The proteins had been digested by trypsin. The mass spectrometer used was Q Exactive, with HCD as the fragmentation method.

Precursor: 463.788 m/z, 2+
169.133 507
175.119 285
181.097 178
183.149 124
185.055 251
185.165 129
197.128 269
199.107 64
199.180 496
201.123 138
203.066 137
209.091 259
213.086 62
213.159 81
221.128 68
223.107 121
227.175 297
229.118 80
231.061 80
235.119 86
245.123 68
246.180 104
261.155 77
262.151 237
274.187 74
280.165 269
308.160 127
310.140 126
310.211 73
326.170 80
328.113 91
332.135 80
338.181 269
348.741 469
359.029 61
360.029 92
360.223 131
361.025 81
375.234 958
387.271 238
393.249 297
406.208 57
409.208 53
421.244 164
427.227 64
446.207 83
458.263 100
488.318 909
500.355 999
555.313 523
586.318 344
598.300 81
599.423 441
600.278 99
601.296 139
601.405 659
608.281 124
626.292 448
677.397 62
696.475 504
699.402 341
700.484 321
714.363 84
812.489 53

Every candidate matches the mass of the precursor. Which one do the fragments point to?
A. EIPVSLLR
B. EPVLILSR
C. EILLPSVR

B. Matched b and y ions: 2 for A, 6 for B and 2 for C.

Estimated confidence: 99%
Marked peaks: 175.119 is y1+; 199.107 is a2+; 209.091 is b2-H2O+; 245.123 is y2-NH3+; 262.151 is y2+; 308.160 is b3-H2O+; 310.211 is int. PVL; 326.170 is b3+; 375.234 is y3+; 421.244 is b4-H2O+; 488.318 is y4+; 601.405 is y5+